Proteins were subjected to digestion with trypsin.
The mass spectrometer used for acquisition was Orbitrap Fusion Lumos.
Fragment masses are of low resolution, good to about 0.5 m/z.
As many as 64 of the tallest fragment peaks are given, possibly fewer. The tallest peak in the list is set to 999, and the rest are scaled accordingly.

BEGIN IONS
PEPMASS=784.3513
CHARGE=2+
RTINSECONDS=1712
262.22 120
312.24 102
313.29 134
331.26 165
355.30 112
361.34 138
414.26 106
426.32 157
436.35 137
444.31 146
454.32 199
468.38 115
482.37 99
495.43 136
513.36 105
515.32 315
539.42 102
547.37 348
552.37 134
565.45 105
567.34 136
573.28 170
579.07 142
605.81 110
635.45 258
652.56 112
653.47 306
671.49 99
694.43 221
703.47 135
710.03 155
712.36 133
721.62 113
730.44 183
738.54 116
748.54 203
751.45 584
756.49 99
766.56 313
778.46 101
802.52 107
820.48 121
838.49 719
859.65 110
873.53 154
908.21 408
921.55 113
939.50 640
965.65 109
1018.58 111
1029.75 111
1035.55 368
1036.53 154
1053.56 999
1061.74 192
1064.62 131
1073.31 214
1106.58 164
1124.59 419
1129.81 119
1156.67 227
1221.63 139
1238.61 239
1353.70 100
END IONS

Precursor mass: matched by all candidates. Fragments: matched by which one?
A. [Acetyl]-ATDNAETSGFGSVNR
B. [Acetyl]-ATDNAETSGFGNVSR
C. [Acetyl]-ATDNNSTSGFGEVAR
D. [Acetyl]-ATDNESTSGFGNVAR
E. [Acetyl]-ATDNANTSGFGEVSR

Answer E: [Acetyl]-ATDNANTSGFGEVSR. b and y ions matched in the spectrum: 7 for A, 9 for B, 4 for C, 7 for D and 14 for E.

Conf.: very high
Ion assignments: y10 1053.56; y8 838.49; y9 939.50; y7 751.45; y11 1124.59; y5 547.37; b5 515.32; y12 1238.61; y6 694.43; b7 730.44; y11-18 1106.58; b4-18 426.32; b4 444.31; y12-17 1221.63; y3 361.34; b7-18 712.36; y8-18 820.48; y2 262.22; y9-18 921.55; b3-18 312.24; y13 1353.70